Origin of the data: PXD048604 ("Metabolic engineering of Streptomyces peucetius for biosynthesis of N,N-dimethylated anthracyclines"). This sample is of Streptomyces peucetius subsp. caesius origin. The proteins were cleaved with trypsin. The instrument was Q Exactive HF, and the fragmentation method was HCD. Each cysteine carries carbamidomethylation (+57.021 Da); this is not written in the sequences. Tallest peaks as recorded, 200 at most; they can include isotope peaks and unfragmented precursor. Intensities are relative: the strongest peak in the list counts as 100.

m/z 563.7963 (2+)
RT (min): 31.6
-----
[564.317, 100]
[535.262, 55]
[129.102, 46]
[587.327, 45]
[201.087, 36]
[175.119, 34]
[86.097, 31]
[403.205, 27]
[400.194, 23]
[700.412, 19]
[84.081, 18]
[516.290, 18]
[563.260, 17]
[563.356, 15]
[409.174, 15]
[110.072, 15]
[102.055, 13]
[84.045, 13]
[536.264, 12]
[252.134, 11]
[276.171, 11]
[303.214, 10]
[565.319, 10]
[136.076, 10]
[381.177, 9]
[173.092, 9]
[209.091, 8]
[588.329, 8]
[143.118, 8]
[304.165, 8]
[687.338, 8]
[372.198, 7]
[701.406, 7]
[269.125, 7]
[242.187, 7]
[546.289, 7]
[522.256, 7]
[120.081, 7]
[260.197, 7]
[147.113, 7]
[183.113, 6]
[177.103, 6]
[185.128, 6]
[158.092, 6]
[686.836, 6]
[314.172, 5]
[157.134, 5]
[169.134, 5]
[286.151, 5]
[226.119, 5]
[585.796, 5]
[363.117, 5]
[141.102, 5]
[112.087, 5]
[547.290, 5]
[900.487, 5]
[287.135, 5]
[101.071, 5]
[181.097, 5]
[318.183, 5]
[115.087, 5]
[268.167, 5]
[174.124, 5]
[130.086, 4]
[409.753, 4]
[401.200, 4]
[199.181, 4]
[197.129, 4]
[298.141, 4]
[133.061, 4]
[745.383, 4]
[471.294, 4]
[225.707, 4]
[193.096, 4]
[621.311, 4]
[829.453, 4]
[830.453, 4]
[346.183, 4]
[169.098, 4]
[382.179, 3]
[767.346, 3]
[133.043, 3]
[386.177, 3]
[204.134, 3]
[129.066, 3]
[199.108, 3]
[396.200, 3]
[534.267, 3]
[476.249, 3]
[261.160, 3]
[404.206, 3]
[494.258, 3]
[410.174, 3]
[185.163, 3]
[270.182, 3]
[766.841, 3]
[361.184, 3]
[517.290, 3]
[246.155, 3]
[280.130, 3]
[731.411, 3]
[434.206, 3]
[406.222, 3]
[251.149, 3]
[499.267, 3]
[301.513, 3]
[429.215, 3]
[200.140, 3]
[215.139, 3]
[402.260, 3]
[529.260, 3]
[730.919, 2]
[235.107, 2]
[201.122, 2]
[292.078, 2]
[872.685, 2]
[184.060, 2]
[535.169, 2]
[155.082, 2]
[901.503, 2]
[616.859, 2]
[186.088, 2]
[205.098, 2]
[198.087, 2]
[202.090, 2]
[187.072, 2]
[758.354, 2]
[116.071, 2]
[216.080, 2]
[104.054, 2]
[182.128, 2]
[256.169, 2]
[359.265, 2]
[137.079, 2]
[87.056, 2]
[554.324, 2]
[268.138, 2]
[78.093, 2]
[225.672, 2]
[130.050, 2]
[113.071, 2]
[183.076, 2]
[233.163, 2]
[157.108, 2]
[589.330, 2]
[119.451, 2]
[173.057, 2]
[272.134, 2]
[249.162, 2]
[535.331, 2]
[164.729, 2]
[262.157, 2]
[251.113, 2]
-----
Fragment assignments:
y7: 587.327
y1: 175.119
L/I immonium: 86.097
y5: 403.205
y8: 700.412
y6: 516.290
b4-H2O: 409.174
a1: 102.055
E-H2O immonium: 84.045
b2-H2O: 209.091
y7 isotope: 588.329
b5-H2O: 522.256
y1-NH3: 158.092
int. AEI: 314.172
R-NH3 immonium: 112.087
y10: 900.487
b3: 298.141
y9: 829.453
y9 isotope: 830.453
y4: 346.183
y5-NH3: 386.177
a2: 199.108
y5 isotope: 404.206
b4-H2O isotope: 410.174
y6 isotope: 517.290
b3-H2O: 280.130
y9-H2O++: 406.222
y1-H2O: 157.108
y7 2nd isotope: 589.330
y3-NH3: 272.134
Best match: EPAEIALGGGGR
Estimated probability: 0.99
Modifications: none; Error: +0.2 ppm; Explained intensity: 28%; Bond coverage: 8 of 11; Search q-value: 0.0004; Precursor neutral mass: 1125.578 Da; Order not fixed by the main ion series: E1-P2